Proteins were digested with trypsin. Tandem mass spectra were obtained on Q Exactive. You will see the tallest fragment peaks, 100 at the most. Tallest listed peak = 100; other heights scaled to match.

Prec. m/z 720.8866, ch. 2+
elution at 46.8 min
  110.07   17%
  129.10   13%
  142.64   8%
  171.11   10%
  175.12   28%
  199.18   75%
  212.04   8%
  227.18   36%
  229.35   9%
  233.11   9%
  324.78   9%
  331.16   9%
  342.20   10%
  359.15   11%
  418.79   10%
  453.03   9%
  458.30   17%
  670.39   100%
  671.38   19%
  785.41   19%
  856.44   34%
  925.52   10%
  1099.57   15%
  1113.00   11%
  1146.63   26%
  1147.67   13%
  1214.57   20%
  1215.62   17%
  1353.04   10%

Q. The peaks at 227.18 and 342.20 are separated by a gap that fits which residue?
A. The spacing comes out at 115.02. That corresponds to aspartate (D), residue mass 115.03.

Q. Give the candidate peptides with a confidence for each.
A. LLDSGVADPDAVLR - very strong, 99%

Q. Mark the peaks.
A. 175.12 -> y1, 458.30 -> y4, 670.39 -> y6, 785.41 -> y7, 856.44 -> y8, 1099.57 -> y11, 227.18 -> b2, 342.20 -> b3, 199.18 -> a2, 171.11 -> int. VA

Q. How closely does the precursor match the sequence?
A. m/z (calc) = 720.8883; error = -2.3 ppm.

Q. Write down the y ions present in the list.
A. y1, y4, y6, y7, y8 and y11.

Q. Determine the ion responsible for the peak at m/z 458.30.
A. That peak, m/z 458.30, is y4: the last 4 residues (AVLR), charge 1+.